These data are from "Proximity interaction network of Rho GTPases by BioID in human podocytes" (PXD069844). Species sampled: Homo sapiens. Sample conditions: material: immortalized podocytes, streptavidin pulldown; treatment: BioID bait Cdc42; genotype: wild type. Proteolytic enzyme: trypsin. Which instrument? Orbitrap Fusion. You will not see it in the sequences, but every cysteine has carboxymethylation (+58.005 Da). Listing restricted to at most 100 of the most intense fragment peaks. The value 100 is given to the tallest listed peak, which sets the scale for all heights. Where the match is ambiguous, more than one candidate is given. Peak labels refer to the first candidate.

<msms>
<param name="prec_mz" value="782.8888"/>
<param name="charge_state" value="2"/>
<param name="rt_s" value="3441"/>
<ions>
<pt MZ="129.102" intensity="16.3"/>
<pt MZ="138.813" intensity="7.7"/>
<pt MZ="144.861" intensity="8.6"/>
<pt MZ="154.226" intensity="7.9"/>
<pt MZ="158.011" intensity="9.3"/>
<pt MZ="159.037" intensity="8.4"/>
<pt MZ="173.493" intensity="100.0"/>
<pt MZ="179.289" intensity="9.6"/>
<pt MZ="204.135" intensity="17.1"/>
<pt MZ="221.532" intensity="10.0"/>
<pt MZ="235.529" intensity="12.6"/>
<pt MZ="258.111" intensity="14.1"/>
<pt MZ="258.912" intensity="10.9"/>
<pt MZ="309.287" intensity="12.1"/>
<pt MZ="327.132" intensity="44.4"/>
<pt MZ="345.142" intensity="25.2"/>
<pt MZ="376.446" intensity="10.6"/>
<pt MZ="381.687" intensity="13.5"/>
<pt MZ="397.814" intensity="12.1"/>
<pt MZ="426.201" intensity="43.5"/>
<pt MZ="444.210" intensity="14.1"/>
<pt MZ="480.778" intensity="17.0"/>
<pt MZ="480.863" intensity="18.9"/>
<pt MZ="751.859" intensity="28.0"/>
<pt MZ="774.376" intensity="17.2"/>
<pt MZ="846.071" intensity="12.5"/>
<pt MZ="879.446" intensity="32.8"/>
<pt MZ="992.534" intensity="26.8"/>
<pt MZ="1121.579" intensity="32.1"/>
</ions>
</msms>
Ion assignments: y1-H2O 129.10; y2 204.14; b2 258.11; b3-H2O 327.13; b3 345.14; b4-H2O 426.20; b4 444.21; precursor-NH3++ 774.38; y8 879.45; y9 992.53; y10 1121.58
Peptide candidates:
1. [Formyl]-TQSVEITKTDTEGK - tentative, 40%
2. other - tentative, 60%
Measured neutral mass: 1563.763 Da